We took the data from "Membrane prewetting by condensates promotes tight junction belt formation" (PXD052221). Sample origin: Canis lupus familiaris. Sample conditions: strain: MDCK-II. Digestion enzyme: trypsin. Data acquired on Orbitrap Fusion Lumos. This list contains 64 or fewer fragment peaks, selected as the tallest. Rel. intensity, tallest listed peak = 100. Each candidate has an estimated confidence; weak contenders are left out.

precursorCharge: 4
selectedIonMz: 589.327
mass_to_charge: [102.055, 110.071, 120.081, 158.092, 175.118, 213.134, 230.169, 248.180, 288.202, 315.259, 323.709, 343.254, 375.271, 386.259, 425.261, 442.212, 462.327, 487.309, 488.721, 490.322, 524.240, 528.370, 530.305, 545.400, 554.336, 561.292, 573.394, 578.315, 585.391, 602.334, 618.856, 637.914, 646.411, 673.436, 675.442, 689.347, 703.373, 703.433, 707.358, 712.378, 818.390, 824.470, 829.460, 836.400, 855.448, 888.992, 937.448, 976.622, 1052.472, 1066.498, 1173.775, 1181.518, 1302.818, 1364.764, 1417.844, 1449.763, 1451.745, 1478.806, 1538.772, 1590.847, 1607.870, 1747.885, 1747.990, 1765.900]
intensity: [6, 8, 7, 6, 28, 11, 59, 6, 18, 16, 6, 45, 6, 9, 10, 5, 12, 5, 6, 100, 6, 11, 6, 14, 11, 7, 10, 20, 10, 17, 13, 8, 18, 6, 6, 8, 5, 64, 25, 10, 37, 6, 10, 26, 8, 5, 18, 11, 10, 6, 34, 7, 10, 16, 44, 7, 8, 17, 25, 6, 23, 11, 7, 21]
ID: (tmt)-IFVGGIK(tmt)EDTEEH(ox)HLR
Confidence: 0.45
Competing matches: (tmt)-LFVGGIK(tmt)EDTEEH(ox)HLR (0.45)
The sequence fits with Ile and with Leu.
Matched peaks under the best match:
102.055 immonium E
110.071 immonium H
120.081 immonium F
158.092 y1-NH3
175.118 y1
213.134 y3++
230.169 whole tag
288.202 y2
315.259 a1
343.254 b1
425.261 y3
462.327 a2
487.309 int K(tmt)E
490.322 b2
528.370 int GIK(tmt)
561.292 y4-NH3
578.315 y4
585.391 int GGIK(tmt)
602.334 int K(tmt)ED
646.411 b4
675.442 a5
689.347 y5-H2O
703.433 b5
707.358 y5
818.390 y6-H2O
824.470 b11++
836.400 y6
888.992 b12++
937.448 y7
1052.472 y8
1173.775 b7
1181.518 y9
1302.818 b8
1417.844 b9
1538.772 y10
1747.885 y13-H2O
1765.900 y13